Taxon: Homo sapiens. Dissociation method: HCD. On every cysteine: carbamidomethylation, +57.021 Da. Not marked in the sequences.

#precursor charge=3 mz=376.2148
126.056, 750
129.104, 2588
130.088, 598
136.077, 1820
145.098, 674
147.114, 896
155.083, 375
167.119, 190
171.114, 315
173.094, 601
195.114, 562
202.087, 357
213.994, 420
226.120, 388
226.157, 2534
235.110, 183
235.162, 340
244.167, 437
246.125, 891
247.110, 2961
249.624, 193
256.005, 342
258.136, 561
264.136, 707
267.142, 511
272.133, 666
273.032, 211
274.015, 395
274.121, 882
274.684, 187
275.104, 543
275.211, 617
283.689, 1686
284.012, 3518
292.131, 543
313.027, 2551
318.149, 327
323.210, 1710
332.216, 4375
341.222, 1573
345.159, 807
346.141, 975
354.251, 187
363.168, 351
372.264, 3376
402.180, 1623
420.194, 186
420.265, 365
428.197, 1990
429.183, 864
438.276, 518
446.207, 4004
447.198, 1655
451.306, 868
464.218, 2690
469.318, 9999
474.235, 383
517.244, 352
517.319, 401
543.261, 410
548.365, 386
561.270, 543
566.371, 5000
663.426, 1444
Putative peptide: QYATPPPPKK (secure)
Modifications: none
Chemical formula: C53H83N13O14
Calculated mass: 1125.6182 Da
Precursor mass error: +3.8 ppm
Matched intensity: 68%
Cleavages seen: 8 of 9
From protein: RING1 and YY1-binding protein (RYBP, Q8N488)
Protein's organism: Homo sapiens
Order not shown by the fragments: Q1-Y2
Assignments: y1-H2O = 129.104, y1-NH3 = 130.088, imm(Y) = 136.077, int(AT-CO) = 145.098, y1 = 147.114, int(AT-H2O) = 155.083, int(PP-CO) = 167.119, int(AT) = 173.094, int(PP) = 195.114, int(PK) = 226.157, int(YA) = 235.110, y4²⁺ = 235.162, a2 = 264.136, b2-H2O = 274.121, b2-NH3 = 275.104, y2 = 275.211, y5²⁺ = 283.689, b2 = 292.131, int(PPK) = 323.210, y6²⁺ = 332.216, b3-H2O = 345.159, b3-NH3 = 346.141, y3-H2O = 354.251, b3 = 363.168, y3 = 372.264, int(PPPK) = 420.265, b4-H2O = 446.207, y4-H2O = 451.306, b4 = 464.218, y4 = 469.318, int(PPPPK) = 517.319, b5-H2O = 543.261, b5 = 561.270, y5 = 566.371, y6 = 663.426